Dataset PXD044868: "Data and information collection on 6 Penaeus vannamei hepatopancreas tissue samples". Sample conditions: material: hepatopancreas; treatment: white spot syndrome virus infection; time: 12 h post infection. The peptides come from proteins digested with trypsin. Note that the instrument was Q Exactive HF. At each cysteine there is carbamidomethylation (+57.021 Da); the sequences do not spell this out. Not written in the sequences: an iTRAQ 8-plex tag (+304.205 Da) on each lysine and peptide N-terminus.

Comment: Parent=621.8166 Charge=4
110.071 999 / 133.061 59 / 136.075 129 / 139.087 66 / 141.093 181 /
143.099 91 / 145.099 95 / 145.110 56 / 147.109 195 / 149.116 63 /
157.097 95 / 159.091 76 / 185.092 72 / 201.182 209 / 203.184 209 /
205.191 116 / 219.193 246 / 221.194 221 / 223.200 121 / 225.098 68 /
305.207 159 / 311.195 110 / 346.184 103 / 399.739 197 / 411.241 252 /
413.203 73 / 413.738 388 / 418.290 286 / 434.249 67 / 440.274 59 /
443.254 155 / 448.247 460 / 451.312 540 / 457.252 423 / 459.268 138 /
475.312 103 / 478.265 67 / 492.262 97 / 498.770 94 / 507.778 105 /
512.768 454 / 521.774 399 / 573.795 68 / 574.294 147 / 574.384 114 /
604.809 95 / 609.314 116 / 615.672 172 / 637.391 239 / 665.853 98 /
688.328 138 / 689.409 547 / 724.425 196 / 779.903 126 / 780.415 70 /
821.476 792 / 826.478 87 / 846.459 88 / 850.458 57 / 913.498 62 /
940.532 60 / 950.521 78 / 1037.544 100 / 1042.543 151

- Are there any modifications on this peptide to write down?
  None.

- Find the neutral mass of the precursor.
  2483.237 Da [(m/z − 1.00728) × 4].

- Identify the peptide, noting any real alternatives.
  LEGQNHYALVTEHNDLGGGR - 99%

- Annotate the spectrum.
  346.184 y4, 459.268 y5, 574.294 y6, 688.328 y7, 413.203 y8 2+, 418.290 b1, 846.459 b5, 492.262 b6 2+, 573.795 b7 2+, 609.314 b8 2+, 665.853 b9 2+, 110.071 Imm-H, 136.075 Imm-Y